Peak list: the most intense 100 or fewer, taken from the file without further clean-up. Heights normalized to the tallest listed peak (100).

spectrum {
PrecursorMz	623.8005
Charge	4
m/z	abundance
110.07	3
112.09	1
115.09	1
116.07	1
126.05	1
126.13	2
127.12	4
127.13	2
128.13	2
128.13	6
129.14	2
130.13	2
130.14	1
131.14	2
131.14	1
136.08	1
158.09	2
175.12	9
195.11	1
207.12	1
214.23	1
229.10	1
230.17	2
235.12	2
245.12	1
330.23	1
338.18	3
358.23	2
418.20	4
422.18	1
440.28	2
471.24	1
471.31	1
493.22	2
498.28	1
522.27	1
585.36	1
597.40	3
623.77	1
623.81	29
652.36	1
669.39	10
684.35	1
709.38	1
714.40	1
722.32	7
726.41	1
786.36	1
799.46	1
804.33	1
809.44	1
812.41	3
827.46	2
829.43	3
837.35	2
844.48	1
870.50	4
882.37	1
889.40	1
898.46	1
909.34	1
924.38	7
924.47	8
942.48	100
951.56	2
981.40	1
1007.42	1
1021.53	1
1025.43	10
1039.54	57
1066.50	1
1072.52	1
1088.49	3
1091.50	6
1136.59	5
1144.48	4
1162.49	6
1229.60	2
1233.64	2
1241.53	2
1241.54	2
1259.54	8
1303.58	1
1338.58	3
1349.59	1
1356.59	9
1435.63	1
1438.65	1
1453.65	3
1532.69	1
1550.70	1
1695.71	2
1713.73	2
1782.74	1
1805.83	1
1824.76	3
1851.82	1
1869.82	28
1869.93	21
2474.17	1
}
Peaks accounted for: 942.48 is b7, 1039.54 is b8, 669.39 is b4, 1025.43 is y9, 1356.59 is y12, 175.12 is y1, 924.47 is b7-H2O, 1259.54 is y11, 722.32 is y6, 924.38 is y8, 128.13 is reporter ion, 1162.49 is y10, 1136.59 is b9, 127.12 is reporter ion, 1144.48 is y10-H2O, 1338.58 is y12-H2O, 1453.65 is y13, 110.07 is Imm-H, 230.17 is intact tag, 827.46 is b6, 130.13 is reporter ion, 128.13 is reporter ion, 837.35 is y7, 235.12 is internal PH, 440.28 is b2-NH3, 129.14 is reporter ion, 126.13 is reporter ion, 1241.53 is y11-H2O, 158.09 is y1-NH3, 493.22 is y4, 127.13 is reporter ion, 131.14 is reporter ion, 1233.64 is b10, 130.14 is reporter ion, 1007.42 is y9-H2O, 1550.70 is y14, 799.46 is a6, 195.11 is internal PP, 131.14 is reporter ion, 1532.69 is y14-H2O, 1435.63 is y13-H2O, 652.36 is b4-NH3, 112.09 is Imm-R-NH3, 809.44 is b6-H2O, 207.12 is internal PH-CO, 422.18 is y3, 726.41 is b5, 1021.53 is b8-H2O, 245.12 is y2-NH3, 709.38 is b5-NH3
Putative peptide: [TMT6plex]-RAPDGTDPPPPHTSDTQAC[Carbamidomethyl]SR
Assignment confidence: 0.99
Could also be: none close
Calculated mass: 2491.1713 Da; Error: +0.6 ppm; Bond coverage: 15 of 20; Organism: Homo sapiens; Precursor neutral mass: 2491.173 Da; Residues the ladder does not order: R1-D4, T16-Q17, C19-S20

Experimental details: In terms of species, the sample is from Homo sapiens. Experimental condition: material: esophageal biopsy; multiplexed: Barrett's esophagus, paired adjacent normal and non-Barrett's control biopsies. enzyme=trypsin. Spectra were acquired on Q Exactive HF-X. These are deconvoluted peaks, so an ion of higher charge, the precursor included, can appear at its 1+ m/z.